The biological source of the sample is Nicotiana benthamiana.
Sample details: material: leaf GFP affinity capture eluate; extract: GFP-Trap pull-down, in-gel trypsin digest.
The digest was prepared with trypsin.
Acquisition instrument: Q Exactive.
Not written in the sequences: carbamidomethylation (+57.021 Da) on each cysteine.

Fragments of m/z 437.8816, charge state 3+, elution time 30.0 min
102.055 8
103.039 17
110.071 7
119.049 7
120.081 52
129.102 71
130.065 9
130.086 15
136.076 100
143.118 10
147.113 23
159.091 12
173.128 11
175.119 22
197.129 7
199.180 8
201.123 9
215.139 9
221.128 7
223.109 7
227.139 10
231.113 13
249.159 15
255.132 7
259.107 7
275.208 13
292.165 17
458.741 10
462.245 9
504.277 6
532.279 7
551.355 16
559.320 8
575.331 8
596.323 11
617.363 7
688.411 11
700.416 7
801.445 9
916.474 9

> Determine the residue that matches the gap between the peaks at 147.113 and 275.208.
That is a gap of 128.095, so it matches lysine (K) (residue mass 128.095).

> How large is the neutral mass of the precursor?
1310.623 Da; that is (m/z − 1.00728) times 3.

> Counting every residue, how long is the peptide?
Residues: 10.

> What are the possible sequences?
M[+15.9949]TFDSYLYKK
P(correct): 99%

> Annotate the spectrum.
{"147.113": "y1", "275.208": "y2", "551.355": "y4", "801.445": "y6", "916.474": "y7", "458.741": "y7++", "532.279": "y8++", "129.102": "y1-H2O", "130.086": "y1-NH3", "292.165": "YK internal", "120.081": "imm F", "136.076": "imm Y"}

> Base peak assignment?
m/z 136.076 is labelled imm Y, which refers to the immonium ion of tyrosine.